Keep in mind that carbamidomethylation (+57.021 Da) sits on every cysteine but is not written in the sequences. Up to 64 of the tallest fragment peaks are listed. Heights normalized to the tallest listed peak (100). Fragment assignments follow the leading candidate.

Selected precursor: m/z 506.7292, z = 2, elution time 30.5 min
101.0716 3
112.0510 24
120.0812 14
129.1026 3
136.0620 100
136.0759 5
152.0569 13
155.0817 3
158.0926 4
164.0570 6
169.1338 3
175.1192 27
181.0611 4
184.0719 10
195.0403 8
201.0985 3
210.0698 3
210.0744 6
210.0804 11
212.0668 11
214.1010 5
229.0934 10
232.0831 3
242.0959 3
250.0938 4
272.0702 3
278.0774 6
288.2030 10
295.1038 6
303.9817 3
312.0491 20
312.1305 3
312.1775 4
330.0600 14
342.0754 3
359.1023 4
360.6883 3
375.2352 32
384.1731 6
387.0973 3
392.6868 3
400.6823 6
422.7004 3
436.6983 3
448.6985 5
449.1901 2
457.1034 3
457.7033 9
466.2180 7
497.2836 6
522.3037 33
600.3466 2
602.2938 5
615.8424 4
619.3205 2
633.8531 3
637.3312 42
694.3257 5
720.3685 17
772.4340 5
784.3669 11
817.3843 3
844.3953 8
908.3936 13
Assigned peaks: y1 (175.12), y2 (288.20), y3 (375.24), y4 (522.30), y5 (637.33), y6 (784.37), y6^2 (392.69), b2 (229.09), y1-NH3 (158.09), y5-H2O (619.32), y6-CH4SO (720.37), y6-CH4SO^2 (360.69), y6-NH3^2 (384.17), b2-NH3 (212.07), b3-CH4SO (312.13), b3-NH3 (359.10), a2 (201.10), imm F (120.08)
Match: NNM[+15.9949]DFSIR
Certainty: confident
Modifications: oxidation on M3; Molecular formula: C41H65N13O15S; Calculated mass: 1011.4444 Da; Intensity explained: 39%; Bonds covered: 6 of 7; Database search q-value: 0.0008; Precursor neutral mass: 1011.444 Da; Stretches of unproven order: none

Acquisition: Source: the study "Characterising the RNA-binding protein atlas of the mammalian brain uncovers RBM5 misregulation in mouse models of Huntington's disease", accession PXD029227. The sample was taken from Mus musculus. Sample conditions: material: brain hemisphere dissociated cells; genotype: wild type (R6/2 littermate); treatment: UV cross-linked (254 nm); extract: oligo(dT) pull-down of RNA-bound peptides; method: Q Exactive HF, C18 nanoLC, DDA. Proteins were subjected to digestion with trypsin. Peptide fragmentation: HCD.